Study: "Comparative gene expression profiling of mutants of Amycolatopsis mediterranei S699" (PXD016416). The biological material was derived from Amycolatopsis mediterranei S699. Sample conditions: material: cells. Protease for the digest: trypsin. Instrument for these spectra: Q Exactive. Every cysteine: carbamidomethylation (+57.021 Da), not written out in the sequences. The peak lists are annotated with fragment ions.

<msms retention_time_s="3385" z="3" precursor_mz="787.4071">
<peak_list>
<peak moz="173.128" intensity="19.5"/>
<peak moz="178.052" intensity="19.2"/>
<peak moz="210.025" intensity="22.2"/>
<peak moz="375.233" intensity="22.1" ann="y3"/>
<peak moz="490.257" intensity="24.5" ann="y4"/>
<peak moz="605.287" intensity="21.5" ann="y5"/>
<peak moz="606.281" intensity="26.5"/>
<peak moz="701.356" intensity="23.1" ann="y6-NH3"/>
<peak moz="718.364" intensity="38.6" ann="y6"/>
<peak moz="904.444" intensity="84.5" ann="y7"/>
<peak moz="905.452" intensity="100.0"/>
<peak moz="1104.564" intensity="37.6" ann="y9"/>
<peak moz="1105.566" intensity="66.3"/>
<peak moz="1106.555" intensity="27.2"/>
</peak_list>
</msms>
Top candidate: SNDKLAALSEAGVSIWLDDLSR
Conf.: probable
Mods: none
Formula: C102H166N28O36
Monoisotopic mass: 2359.2020 Da
Mass error: -1.1 ppm
Matched intensity: 47%
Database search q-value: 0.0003
Species: Amycolatopsis mediterranei
Precursor neutral mass: 2359.199 Da